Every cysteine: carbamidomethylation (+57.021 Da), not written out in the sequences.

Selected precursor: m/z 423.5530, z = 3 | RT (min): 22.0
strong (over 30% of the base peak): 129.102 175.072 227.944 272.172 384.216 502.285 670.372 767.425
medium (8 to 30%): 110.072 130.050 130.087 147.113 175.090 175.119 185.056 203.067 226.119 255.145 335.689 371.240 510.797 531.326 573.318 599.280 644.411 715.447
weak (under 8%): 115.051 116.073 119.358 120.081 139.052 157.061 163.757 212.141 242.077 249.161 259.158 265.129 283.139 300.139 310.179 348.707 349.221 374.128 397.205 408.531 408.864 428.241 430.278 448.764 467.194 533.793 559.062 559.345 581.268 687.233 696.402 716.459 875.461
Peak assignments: y1 at 175.119 | y2 at 272.172 | y3 at 371.240 | y4 at 502.285 | y5 at 573.318 | y6 at 670.372 | y6(2+) at 335.689 | y7 at 767.425 | y7(2+) at 384.216 | y10(2+) at 533.793 | b2 at 203.067 | b4 at 374.128 | b6 at 599.280 | y2-NH3 at 255.145 | b2-H2O at 185.056 | b3-H2O at 242.077 | b6-H2O at 581.268 | a2 at 175.072 | int PAM at 300.139
Potential peptides:
- DSGNKPPAMVPR | 0.99
Precursor error: +2.3 ppm
Share of listed intensity explained: 53%
Cleavages seen: 9 of 11
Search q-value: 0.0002
Taxon: Heterocephalus glaber
Measured neutral mass: 1267.637 Da

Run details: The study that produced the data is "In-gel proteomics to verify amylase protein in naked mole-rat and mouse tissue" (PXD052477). The study covers Mus musculus and Heterocephalus glaber. Conditions of this sample: extract: in-gel tryptic digest. Peptides were produced with trypsin as the protease. Spectra were acquired by HCD fragmentation; the instrument was Orbitrap Exploris 480.